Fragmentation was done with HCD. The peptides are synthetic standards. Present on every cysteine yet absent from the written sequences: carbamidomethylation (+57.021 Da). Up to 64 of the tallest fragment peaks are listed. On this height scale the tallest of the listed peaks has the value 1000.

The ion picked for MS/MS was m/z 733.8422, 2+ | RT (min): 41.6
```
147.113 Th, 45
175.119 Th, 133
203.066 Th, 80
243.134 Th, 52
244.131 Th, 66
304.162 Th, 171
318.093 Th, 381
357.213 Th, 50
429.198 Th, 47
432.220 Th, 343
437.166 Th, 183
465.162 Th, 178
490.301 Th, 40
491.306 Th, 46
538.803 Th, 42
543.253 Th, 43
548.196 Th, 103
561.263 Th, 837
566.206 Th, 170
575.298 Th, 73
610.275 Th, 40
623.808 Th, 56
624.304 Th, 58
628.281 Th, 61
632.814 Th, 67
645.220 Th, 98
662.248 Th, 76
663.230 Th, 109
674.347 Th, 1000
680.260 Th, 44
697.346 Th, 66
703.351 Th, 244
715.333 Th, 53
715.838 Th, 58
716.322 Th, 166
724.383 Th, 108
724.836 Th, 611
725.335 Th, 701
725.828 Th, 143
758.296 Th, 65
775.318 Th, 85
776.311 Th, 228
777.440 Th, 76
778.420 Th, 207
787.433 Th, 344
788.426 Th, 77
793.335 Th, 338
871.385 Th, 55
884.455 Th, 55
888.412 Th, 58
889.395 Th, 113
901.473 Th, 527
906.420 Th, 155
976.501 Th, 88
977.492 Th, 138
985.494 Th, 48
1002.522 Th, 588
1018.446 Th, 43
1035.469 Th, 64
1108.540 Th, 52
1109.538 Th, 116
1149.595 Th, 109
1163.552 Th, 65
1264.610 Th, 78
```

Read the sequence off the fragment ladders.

Charge 2+ and m/z 733.8422 put the neutral mass of the precursor at 1465.670 Da.

In the y series, reading runs from the C-terminus and begins at water plus a proton (19.018):
y1 175.119: +156.101 = R
y2 304.162: +129.043 = E
y3 432.220: +128.058 = Q
y4 561.263: +129.043 = E
y5 674.347: +113.084 = L/I
y6 787.433: +113.086 = L/I
y7 901.473: +114.040 = N
y8 1002.522: +101.049 = T
y9 1149.595: +147.073 = F
y10 1264.610: +115.015 = D
What remains between the final y ion and the whole peptide (MH+)? 202.07 = perhaps A + M, or D + S (order unknown)

Series: b; read from: N-terminus; start: a proton (1.007):
b2 203.066: +202.059 = perhaps A + M, or D + S (order unknown)
b3 318.093: +115.027 = D
b4 465.162: +147.069 = F
b5 566.206: +101.044 = T
b7 793.335: +227.129 = perhaps A + R, or L/I + N, or Q + V (order unknown)
b8 906.420: +113.085 = L/I
b9 1035.469: +129.049 = E
Remainder from the last b ion to MH+ minus water: 413.20 = a stretch that the mass alone does not identify

Reading, N- to C-terminus: <gap 202.059>DFTNLLEQER (unresolved stretches are given as masses). Any L could be I.

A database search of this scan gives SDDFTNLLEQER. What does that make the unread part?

202.059: SD, 202.059 by calculation
Whole peptide: calculated 1465.669 Da, measured 1465.670.

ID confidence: confident, 99%
Peak labels: y1 (175.119) | y2 (304.162) | y3 (432.220) | y4 (561.263) | y5 (674.347) | y6 (787.433) | y7 (901.473) | y8 (1002.522) | y9 (1149.595) | y9^2 (575.298) | y10 (1264.610) | y10^2 (632.814) | b2 (203.066) | b3 (318.093) | b4 (465.162) | b5 (566.206) | b7 (793.335) | b8 (906.420) | b9 (1035.469) | y4-H2O (543.253) | y7-NH3 (884.455) | y8-NH3 (985.494) | y10-H2O^2 (623.808) | y10-NH3^2 (624.304) | b5-H2O (548.196) | b6-H2O (662.248) | b6-NH3 (663.230) | b7-NH3 (776.311) | b8-H2O (888.412) | b8-NH3 (889.395) | b9-NH3 (1018.446) | a4 (437.166) | parent-H2O^2 (724.836) | parent-NH3^2 (725.335) | int LE (243.134)